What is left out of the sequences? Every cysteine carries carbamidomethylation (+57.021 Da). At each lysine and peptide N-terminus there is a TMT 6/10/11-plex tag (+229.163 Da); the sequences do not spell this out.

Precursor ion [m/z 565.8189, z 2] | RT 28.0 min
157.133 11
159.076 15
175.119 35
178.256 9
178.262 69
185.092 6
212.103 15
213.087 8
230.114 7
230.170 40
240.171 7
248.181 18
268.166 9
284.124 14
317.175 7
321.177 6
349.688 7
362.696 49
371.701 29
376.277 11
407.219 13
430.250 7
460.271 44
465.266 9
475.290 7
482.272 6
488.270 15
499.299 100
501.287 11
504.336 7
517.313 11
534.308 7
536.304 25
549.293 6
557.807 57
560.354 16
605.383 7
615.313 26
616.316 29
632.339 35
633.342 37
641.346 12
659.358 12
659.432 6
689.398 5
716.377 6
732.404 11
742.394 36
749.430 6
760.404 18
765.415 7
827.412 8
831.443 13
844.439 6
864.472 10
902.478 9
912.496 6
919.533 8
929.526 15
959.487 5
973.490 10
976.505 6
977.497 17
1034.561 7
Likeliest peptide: MRDPNLR - weak, 55%
Fragment assignments: 175.119 -> y1, 230.170 -> whole tag, 482.272 -> y4-NH3, 499.299 -> y4, 517.313 -> b2, 615.313 -> b3-NH3, 632.339 -> b3

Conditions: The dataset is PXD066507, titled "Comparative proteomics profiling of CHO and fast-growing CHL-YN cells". The specimen is from Cricetulus griseus. Sample conditions: tmt channels: CHO-K1-IgG cells, CHL-YN-IgG cells, lung tissue (triplicates); fraction: 23. Digestion of the proteins employed trypsin. Fragmentation: HCD; instrument: Orbitrap Fusion Lumos.